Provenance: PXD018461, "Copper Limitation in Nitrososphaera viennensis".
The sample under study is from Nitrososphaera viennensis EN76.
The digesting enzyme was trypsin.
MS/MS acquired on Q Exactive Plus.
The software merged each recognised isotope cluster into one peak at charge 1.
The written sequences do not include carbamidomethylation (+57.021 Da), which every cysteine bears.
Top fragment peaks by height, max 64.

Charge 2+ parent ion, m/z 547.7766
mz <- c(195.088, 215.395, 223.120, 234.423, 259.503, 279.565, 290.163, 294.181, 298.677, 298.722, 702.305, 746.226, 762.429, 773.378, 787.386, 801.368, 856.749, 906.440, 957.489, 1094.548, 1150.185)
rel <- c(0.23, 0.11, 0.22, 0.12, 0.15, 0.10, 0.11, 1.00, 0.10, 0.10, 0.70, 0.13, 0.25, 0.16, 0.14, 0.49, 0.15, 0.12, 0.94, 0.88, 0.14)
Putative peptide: HGLACYVFK (99%)
Monoisotopic mass: 1093.5379 Da | Mass error: +0.7 ppm | Intensity explained: 73% | Bond coverage: 5 of 8 | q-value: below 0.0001 | Organism: Nitrososphaera viennensis | Observed mass: 1093.539 Da | Order not fixed by the main ion series: A4-Y6, F8-K9
Fragment annotation: y2 294.181; y8 957.489; p 1094.548; b6 702.305; b7 801.368; b2 195.088; a7 773.378; y6 787.386; b3-H2O 290.163